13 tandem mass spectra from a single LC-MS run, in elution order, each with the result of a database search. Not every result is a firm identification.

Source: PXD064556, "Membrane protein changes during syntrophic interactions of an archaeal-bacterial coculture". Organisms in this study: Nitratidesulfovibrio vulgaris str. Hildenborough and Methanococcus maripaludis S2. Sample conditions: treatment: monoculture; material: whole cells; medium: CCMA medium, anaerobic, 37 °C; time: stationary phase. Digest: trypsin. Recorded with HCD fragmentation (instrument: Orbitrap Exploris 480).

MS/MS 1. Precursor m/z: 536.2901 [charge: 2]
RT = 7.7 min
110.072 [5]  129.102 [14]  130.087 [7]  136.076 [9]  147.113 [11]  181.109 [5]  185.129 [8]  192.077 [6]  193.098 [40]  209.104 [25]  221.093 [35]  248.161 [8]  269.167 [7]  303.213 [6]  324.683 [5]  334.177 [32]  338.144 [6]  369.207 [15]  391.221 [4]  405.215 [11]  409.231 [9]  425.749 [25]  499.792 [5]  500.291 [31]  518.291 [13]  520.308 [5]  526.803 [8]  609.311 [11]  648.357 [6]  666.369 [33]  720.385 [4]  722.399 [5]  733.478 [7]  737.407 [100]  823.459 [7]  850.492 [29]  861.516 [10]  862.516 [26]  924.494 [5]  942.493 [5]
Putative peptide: GYIAEPHRK picked at isotope +1
Conf.: probable
Assignments:
mz,ion
110.072,imm(H)
129.102,y1-H2O
130.087,y1-NH3
136.076,imm(Y)
147.113,y1
185.129,int IA
193.098,a2
221.093,b2
269.167,y4²⁺
303.213,y2
324.683,y5-H2O²⁺
334.177,b3
369.207,y6²⁺
391.221,int PHR
405.215,b4
425.749,y7²⁺
648.357,y5-H2O
666.369,y5
720.385,y6-NH3
737.407,y6
850.492,y7

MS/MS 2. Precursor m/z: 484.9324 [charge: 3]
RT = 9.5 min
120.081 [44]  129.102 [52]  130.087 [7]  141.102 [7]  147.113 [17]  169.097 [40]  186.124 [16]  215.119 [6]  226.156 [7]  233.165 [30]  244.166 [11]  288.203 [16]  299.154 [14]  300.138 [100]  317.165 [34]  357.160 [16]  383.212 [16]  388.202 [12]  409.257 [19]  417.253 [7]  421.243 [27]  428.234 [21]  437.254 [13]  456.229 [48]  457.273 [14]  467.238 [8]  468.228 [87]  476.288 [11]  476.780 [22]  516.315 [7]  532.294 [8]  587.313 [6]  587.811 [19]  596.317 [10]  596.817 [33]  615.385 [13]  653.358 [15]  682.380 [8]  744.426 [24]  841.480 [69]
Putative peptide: FIENDSKETLKK picked at isotope +1
Conf.: favoured
Competing matches: FIAEREFDGIKK (outside chance)
Assignments (top candidate):
mz,ion
120.081,imm(F)
129.102,y1-H2O
130.087,y1-NH3
147.113,y1
233.165,a2
417.253,y7²⁺
587.313,y10-H2O²⁺
587.811,y10-NH3²⁺
596.317,y10²⁺
596.817,y10²⁺ 13C

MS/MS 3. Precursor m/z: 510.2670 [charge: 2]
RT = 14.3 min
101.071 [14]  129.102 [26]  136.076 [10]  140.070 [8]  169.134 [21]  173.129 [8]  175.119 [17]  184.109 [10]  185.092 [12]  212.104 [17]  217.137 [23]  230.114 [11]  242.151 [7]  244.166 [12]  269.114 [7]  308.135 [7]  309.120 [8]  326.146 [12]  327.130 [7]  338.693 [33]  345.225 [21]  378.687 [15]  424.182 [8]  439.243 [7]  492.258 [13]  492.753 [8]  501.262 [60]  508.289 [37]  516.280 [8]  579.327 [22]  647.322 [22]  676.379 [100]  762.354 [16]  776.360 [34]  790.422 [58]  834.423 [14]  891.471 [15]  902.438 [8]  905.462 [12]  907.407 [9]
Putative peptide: unknown

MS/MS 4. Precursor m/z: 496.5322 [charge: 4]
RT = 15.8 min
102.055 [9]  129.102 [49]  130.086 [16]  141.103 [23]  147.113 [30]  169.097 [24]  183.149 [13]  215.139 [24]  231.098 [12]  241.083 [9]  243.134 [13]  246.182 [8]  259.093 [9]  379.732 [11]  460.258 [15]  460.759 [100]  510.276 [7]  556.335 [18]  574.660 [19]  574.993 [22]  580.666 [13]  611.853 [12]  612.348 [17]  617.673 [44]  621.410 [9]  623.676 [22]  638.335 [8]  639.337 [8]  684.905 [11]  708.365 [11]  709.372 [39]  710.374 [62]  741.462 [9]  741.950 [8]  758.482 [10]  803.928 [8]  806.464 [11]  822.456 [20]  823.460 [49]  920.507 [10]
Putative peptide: IEEELKEPQKHYVLVK picked at isotope +1
Conf.: probable
Assignments:
mz,ion
102.055,imm(E)
129.102,y1-H2O
130.086,y1-NH3
147.113,y1
215.139,a2
243.134,b2
246.182,y2
379.732,y6²⁺
556.335,y9²⁺
580.666,y14³⁺
611.853,y10-H2O²⁺
612.348,y10-NH3²⁺
623.676,y15³⁺
684.905,y11²⁺

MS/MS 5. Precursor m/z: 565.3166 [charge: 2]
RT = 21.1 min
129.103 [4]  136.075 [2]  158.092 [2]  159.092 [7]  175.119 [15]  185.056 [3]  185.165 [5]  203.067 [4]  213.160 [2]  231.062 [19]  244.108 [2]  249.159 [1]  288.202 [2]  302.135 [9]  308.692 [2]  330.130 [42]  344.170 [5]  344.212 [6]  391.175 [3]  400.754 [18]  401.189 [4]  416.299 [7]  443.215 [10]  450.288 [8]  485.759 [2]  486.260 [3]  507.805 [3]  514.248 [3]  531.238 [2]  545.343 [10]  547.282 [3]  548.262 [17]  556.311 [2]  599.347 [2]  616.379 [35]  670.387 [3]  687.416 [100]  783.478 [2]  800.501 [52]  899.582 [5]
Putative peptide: DDVIAAEKLR
Conf.: secure
Assignments:
mz,ion
158.092,y1-NH3
175.119,y1
185.165,int VI-CO
203.067,a2
213.160,int VI
231.062,b2
288.202,y2
302.135,a3
308.692,y5²⁺
330.130,b3
344.212,y6²⁺
400.754,y7²⁺
416.299,y3
443.215,b4
450.288,y8²⁺
486.260,a5
507.805,y9²⁺
514.248,b5
545.343,y4
556.311,p-H2O²⁺
599.347,y5-NH3
616.379,y5
670.387,y6-NH3
687.416,y6
783.478,y7-NH3
800.501,y7

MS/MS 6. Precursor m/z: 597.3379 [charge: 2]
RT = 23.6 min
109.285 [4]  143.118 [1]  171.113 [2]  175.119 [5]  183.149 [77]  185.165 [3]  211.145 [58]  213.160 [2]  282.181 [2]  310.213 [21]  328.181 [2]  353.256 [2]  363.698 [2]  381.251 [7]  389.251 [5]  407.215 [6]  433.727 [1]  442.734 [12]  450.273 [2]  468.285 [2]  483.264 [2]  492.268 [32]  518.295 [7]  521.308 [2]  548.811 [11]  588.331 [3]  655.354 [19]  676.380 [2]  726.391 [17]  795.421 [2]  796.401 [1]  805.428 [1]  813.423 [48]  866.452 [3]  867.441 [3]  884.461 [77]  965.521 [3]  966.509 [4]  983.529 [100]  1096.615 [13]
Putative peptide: PIVASAHETIR
Conf.: secure
Assignments:
mz,ion
143.118,int VA-CO
171.113,int VA
175.119,y1
183.149,a2
185.165,int IV-CO
211.145,b2
213.160,int IV
310.213,b3
328.181,y5²⁺
353.256,a4
363.698,y6²⁺
381.251,b4
389.251,y3
407.215,y7²⁺
433.727,y8-H2O²⁺
442.734,y8²⁺
450.273,b5-H2O
468.285,b5
483.264,y9-H2O²⁺
492.268,y9²⁺
518.295,y4
521.308,b6-H2O
548.811,y10²⁺
588.331,p-H2O²⁺
655.354,y5
676.380,b7
726.391,y6
796.401,y7-NH3
805.428,b8
813.423,y7
866.452,y8-H2O
867.441,y8-NH3
884.461,y8
965.521,y9-H2O
966.509,y9-NH3
983.529,y9
1096.615,y10

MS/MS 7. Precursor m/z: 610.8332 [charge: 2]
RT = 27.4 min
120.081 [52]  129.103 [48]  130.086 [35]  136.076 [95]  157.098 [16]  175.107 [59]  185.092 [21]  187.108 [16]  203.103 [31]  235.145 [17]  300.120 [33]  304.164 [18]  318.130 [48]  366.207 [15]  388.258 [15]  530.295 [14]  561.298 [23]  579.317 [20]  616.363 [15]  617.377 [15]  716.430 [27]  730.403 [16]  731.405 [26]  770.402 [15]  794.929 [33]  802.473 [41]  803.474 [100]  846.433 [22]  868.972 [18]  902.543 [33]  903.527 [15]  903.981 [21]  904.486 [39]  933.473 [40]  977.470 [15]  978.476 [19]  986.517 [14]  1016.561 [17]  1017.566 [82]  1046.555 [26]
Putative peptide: TTDVSVDIAGLK picked at isotope +2
Conf.: favoured
Assignments:
mz,ion
129.103,y1-H2O
130.086,y1-NH3
175.107,a2
185.092,b2-H2O
203.103,b2
300.120,b3-H2O
318.130,b3
388.258,y4
616.363,y6
802.473,y8
803.474,y8 13C
1016.561,y10
1017.566,y10 13C

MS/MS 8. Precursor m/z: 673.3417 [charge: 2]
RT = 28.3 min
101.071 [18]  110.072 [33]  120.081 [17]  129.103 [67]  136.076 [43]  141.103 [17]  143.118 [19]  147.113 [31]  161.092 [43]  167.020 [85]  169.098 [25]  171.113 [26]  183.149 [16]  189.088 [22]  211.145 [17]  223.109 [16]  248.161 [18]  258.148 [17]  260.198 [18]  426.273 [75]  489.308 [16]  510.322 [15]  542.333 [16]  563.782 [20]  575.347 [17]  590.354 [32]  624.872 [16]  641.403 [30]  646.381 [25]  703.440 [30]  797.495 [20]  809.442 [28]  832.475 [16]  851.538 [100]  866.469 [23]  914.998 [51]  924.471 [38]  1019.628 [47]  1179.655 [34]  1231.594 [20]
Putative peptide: LGSYDYASIDIK picked at isotope +1
Conf.: secure
Assignments:
mz,ion
129.103,y1-H2O
136.076,imm(Y)
143.118,a2
147.113,y1
171.113,b2
258.148,b3
260.198,y2
575.347,y5
646.381,y6
809.442,y7
924.471,y8
1231.594,y11

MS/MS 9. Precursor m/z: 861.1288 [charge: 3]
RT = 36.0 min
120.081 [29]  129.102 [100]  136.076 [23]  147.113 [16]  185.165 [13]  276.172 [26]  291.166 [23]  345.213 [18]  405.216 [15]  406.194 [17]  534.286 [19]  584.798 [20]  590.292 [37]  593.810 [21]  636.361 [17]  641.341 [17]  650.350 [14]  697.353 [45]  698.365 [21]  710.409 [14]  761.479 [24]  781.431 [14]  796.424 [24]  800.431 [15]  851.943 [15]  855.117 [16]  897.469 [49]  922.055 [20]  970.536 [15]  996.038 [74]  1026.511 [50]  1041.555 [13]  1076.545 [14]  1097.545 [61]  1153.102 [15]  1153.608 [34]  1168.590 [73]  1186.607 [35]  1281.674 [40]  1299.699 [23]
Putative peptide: FKEGQPIGISEILAAETVYKDSGK picked at isotope +1
Conf.: secure
Assignments:
mz,ion
120.081,imm(F)
129.102,y1-H2O
136.076,imm(Y)
147.113,y1
276.172,b2
291.166,y3
405.216,b3
406.194,y4
534.286,y5
584.798,y11²⁺
590.292,b5
593.810,b11²⁺
641.341,y12²⁺
650.350,b12²⁺
697.353,y6
796.424,y7
800.431,b7
855.117,p-NH3³⁺
897.469,y8
970.536,b9
996.038,y19²⁺
1026.511,y9
1097.545,y10
1153.102,y22²⁺
1153.608,y22²⁺ 13C
1168.590,y11
1186.607,b11
1281.674,y12
1299.699,b12

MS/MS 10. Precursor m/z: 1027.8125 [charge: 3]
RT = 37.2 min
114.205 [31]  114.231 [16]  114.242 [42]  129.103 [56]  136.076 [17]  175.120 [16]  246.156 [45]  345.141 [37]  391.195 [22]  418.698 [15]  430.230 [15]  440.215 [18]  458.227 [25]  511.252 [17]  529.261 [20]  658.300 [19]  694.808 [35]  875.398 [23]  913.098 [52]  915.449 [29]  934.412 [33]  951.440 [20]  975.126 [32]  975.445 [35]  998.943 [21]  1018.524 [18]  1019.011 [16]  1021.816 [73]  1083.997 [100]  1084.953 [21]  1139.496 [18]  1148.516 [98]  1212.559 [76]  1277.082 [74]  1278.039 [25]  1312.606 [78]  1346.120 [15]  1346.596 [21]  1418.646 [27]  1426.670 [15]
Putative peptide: unassigned

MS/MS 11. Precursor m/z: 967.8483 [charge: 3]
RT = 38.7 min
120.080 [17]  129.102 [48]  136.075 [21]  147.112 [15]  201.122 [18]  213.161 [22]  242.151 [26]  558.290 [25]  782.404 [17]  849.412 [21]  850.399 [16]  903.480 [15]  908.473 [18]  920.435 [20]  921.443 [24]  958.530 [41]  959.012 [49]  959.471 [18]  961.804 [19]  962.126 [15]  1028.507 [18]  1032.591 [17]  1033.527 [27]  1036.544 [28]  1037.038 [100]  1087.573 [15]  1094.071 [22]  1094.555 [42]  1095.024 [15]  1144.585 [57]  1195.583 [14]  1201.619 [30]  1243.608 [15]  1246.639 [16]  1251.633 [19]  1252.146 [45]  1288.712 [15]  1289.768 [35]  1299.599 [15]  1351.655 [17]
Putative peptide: GVIQTITNPNN[Deamidated]AESTILVLAGSDREGTK picked at isotope +2
Conf.: outside chance
Competing matches: GVIQTITNPN[Deamidated]NAESTILVLAGSDREGTK picked at isotope +2 (outside chance); GVIQTITN[Deamidated]PNNAESTILVLAGSDREGTK picked at isotope +2 (outside chance)
Assignments (top candidate):
mz,ion
129.102,a2
147.112,y1
242.151,int LAG
558.290,y11-NH3²⁺
849.412,y8
920.435,y9
921.443,y9 13C
1028.507,y20-NH3²⁺
1033.527,y10
1037.038,y20²⁺
1144.585,y22²⁺
1251.633,y24²⁺

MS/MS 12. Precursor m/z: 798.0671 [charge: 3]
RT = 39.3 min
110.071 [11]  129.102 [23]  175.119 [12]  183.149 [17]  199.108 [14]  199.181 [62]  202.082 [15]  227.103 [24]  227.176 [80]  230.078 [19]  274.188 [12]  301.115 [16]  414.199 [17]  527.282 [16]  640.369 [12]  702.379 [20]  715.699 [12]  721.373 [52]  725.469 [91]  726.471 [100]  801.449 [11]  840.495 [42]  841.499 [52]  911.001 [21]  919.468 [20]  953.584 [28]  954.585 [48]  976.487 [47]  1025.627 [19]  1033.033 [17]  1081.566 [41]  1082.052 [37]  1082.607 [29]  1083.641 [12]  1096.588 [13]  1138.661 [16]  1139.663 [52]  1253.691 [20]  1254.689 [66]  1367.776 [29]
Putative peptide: NDPLNSDVSEIENKLKDMTTK picked at isotope +1
Conf.: uncertain
Assignments:
mz,ion
129.102,y1-H2O
202.082,a2
230.078,b2
721.373,y19³⁺
919.468,y16²⁺
976.487,y17²⁺
1033.033,y18²⁺
1081.566,y19²⁺

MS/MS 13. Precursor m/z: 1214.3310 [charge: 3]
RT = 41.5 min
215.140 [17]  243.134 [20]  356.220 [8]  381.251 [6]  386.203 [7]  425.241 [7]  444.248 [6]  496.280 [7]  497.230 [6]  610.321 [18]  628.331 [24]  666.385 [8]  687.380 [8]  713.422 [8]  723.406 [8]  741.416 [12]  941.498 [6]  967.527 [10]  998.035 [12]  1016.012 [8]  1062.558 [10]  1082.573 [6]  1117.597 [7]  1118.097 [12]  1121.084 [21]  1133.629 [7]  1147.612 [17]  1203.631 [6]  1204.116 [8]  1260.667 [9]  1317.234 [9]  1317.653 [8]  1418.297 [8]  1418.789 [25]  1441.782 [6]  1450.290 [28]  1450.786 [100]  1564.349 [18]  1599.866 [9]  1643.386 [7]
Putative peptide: EILSAGGIPAVIIGDAP[Oxidation]GIKDKDAMAEEGLGYVLIK picked at isotope +1
Conf.: outside chance
Competing matches: EILSAGGIPAVIIGDAPGIKDKDAM[Oxidation]AEEGLGYVLIK picked at isotope +1 (outside chance)
Assignments (top candidate):
mz,ion
215.140,a2
243.134,b2
356.220,b3
381.251,int IPAV
425.241,b4-H2O
496.280,b5-H2O
610.321,b7-H2O
628.331,b7
713.422,a8
723.406,b8-H2O
741.416,b8
1117.597,y21²⁺
1118.097,y21²⁺ 13C
1203.631,y23²⁺
1260.667,b26²⁺
1441.782,y28-NH3²⁺
1450.290,y28²⁺
1450.786,y28²⁺ 13C